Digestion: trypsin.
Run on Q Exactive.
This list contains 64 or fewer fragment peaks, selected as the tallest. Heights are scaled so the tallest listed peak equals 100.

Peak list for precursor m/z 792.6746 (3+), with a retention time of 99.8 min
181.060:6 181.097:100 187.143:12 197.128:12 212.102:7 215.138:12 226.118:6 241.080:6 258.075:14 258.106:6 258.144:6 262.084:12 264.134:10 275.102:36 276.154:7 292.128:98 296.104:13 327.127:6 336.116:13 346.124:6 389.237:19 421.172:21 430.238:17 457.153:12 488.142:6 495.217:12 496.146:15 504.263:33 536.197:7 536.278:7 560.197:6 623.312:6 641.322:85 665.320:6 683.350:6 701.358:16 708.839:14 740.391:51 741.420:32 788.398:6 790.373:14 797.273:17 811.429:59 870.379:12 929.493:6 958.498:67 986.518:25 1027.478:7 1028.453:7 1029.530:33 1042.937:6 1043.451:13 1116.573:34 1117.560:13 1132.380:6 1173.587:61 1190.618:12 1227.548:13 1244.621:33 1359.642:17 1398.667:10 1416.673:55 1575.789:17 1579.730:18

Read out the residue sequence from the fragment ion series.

The neutral mass of the precursor (m/z 792.6746, 3+) is 2375.002 Da.

y ladder (C-terminus first), start = water + proton (19.018):
y2 276.154: +257.136 = a gap that could be A + W, or E + K, or R + T
y3 389.237: +113.083 = L/I
y4 504.263: +115.026 = D
y5 641.322: +137.059 = H
y6 740.391: +99.069 = V
y7 811.429: +71.038 = A
y8 958.498: +147.069 = F
y9 1029.530: +71.032 = A
y10 1116.573: +87.043 = S
y11 1173.587: +57.014 = G
y12 1244.621: +71.034 = A
y13 1359.642: +115.021 = D
y14 1416.673: +57.031 = G
y15 1579.730: +163.057 = Y
Last y -> MH+ (whole peptide): 796.28 = a gap of unknown composition

b series | from N-terminus | start H+ (1.007):
b2 292.128: +291.121 = a gap that could be Q + Y
b3 421.172: +129.044 = E
b4 536.197: +115.025 = D
b6 797.273: +261.076 = a gap that could be C(+57.02) + T, or M(+15.99) + N
b(n) 1132.380: +335.107 = a gap of unknown composition

Combined: (291.121 Da)ED(261.076 Da)YGDAGSAFAVHDL(257.136 Da). These steps give only the mass of each gap. Any L could be I.

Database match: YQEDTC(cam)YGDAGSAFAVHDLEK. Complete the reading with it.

291.121 Da is YQ, whose residues add up to 291.122.
261.076 Da is TC(cam), whose residues add up to 261.078.
257.136 Da is EK, whose residues add up to 257.138.
Total: 2375.001 Da calculated, 2375.002 Da from the precursor.

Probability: 0.99
Fragment matches:
y2: 276.154
y3: 389.237
y4: 504.263
y5: 641.322
y6: 740.391
y7: 811.429
y8: 958.498
y9: 1029.530
y10: 1116.573
y11: 1173.587
y12: 1244.621
y13: 1359.642
y14: 1416.673
y14++: 708.839
y15: 1579.730
y15++: 790.373
y16++: 870.379
y19++: 1042.937
b2: 292.128
b3: 421.172
b4: 536.197
b6: 797.273
b9: 1132.380
y2-H2O: 258.144
y5-H2O: 623.312
y14-H2O: 1398.667
b2-NH3: 275.102
a2: 264.134
int. QE: 258.106
int. TC(cam): 262.084
int. YGD: 336.116
int. EDT: 346.124
int. HDLE: 495.217
int. C(cam)YGD: 496.146